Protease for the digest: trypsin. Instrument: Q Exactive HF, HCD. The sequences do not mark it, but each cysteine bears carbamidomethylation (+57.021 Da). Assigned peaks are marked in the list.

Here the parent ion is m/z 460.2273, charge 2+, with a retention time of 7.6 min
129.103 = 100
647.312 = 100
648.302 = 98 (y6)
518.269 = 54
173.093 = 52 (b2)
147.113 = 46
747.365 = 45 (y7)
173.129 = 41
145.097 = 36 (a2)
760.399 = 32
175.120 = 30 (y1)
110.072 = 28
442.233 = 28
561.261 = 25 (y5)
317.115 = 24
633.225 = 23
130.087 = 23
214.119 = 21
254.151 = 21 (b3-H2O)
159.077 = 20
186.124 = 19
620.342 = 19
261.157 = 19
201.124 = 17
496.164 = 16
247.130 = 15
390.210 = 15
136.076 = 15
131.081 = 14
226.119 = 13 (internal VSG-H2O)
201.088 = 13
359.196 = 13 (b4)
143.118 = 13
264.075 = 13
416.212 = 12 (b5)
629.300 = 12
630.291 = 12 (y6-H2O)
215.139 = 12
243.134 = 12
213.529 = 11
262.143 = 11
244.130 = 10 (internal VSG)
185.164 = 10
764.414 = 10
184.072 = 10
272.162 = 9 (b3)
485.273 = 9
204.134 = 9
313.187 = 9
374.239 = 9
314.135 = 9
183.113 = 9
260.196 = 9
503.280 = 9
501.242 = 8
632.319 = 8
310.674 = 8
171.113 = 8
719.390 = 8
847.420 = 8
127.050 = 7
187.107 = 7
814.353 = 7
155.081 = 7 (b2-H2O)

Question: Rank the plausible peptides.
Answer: TAVSGAEER
Confidence: 99%
Alternatives: nothing close
Likely co-fragmented peptide: ASIEQQSR (2+), giving b2 159.077, y3 390.210, y4 518.269, y5 647.312, y6 760.399